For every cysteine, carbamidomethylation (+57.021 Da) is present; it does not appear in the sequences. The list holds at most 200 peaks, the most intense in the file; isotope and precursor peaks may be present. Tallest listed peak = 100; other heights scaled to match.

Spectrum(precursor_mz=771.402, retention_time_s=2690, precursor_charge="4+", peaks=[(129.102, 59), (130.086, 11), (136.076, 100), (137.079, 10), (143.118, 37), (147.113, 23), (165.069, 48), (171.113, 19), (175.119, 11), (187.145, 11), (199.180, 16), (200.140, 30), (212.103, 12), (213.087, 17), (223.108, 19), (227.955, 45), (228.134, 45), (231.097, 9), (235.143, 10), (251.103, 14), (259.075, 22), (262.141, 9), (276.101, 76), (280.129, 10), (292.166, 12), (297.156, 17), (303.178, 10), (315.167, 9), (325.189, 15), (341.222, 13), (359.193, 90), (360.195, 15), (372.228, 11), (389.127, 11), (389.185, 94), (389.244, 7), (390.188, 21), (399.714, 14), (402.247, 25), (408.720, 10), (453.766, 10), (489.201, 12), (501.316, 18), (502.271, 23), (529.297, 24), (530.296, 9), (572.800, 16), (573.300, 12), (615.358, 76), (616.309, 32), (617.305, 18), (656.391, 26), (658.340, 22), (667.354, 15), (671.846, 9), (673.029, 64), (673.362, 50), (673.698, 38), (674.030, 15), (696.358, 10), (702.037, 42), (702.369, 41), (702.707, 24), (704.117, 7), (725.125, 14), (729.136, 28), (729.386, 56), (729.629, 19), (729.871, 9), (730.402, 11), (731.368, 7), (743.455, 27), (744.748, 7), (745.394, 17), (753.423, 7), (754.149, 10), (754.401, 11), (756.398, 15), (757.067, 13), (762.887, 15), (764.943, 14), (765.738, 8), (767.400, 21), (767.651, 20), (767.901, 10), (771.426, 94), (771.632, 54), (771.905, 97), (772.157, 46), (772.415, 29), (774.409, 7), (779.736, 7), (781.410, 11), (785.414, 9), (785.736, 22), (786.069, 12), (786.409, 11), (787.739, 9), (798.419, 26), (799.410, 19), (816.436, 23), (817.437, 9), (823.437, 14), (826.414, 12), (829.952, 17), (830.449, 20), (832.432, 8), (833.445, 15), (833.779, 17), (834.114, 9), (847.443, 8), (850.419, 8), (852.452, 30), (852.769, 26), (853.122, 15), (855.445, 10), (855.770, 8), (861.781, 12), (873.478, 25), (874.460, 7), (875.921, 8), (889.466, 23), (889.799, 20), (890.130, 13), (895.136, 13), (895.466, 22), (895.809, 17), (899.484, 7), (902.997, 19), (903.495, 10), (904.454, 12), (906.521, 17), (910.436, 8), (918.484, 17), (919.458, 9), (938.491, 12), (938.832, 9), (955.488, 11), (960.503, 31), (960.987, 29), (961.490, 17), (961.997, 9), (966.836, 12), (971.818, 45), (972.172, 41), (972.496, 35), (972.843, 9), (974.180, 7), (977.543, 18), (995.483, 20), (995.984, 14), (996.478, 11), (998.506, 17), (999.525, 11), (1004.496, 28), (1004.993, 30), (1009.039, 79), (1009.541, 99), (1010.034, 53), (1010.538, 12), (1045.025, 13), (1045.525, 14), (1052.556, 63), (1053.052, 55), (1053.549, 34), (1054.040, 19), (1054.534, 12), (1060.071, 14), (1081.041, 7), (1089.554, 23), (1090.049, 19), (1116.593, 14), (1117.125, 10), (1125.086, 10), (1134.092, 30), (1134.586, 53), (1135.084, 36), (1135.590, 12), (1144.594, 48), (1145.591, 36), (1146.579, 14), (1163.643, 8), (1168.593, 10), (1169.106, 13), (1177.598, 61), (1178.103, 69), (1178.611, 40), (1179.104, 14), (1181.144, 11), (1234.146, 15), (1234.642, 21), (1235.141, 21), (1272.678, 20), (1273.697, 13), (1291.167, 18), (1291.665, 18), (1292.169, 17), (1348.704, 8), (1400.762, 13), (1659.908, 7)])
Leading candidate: M(+15.99)QLINLSYSPDFEKKKPEFLEGLPDK (near certain, 99%)
Modified residues: oxidation on M1 | Share of listed intensity explained: 55% | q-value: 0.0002 | Source protein: Glutathione S-transferase (LOC101705794, A0AAX6PK27) | Precursor neutral mass: 3081.579 Da | Stretches of unproven order: M1-Q2, F12-E13, P17-E18, F19-L20, G22-L23
Explained peaks: 136.08 Y immonium; 1009.54 y17++ isotope; 389.19 b3; 359.19 y3; 1009.04 y17++; 276.10 b2; 1178.10 y20++ isotope; 673.03 y17+++; 1052.56 y18++; 1177.60 y20++; 129.10 y1-H2O; 729.39 b6; 1053.05 y18++ isotope; 1010.03 y17++ 2nd isotope; 1134.59 y19++ isotope; 673.36 y17+++ isotope; 1144.59 y10; 228.13 internal IN; 702.04 y18+++; 702.37 y18+++ isotope; 1178.61 y20++ 2nd isotope; 673.70 y17+++ 2nd isotope; 143.12 internal GL-CO; 1135.08 y19++ 2nd isotope; 1145.59 y10 isotope; 1053.55 y18++ 2nd isotope; 616.31 b5; 960.50 y16++; 200.14 internal IN-CO; 1134.09 y19++; 960.99 b16-H2O++; 798.42 b7-H2O; 529.30 y5; 702.71 y18+++ 2nd isotope; 502.27 b4; 816.44 b7; 147.11 y1; 658.34 y6; 259.08 b2-NH3; 390.19 b3 isotope; 1235.14 y21++ 2nd isotope; 1234.64 y21++ isotope; 1272.68 y11; 799.41 b7-NH3; 223.11 internal SY-CO; 171.11 internal GL; 903.00 y15++; 1291.17 y22++; 1291.67 y22++ isotope; 961.49 b16-H2O++ isotope; 213.09 internal PD; 1292.17 y22++ 2nd isotope; 745.39 internal PDFEKK; 297.16 internal NLS-H2O; 918.48 y8; 572.80 y10++; 360.20 y3 isotope; 1234.15 y21++; 674.03 y17+++ 3rd isotope; 756.40 y19+++; 325.19 b3-CH4SO; 1179.10 y20++ 3rd isotope; 764.94 y13++; 251.10 internal SY; 1400.76 y12; 341.22 internal LIN; 212.10 b2-CH4SO; 489.20 internal PDFE; 573.30 y10++ isotope; 1010.54 y17++ 3rd isotope; 1135.59 y19++ 3rd isotope; 130.09 y1-NH3; 754.40 y7-NH3; 903.50 y15++ isotope; 1168.59 y20-H2O++; 1125.09 y19-H2O++; 137.08 Y immonium isotope; 315.17 internal NLS; 817.44 b7 isotope; 785.41 y20+++; 530.30 y5 isotope; 262.14 y2; 962.00 b16-H2O++ 2nd isotope; 753.42 y7-H2O

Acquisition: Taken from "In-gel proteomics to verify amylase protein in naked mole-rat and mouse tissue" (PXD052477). Species listed for the study: Mus musculus and Heterocephalus glaber. Sample conditions: extract: in-gel tryptic digest. Proteins were subjected to digestion with trypsin. The fragmentation method was HCD, and the measurements were made on Orbitrap Exploris 480.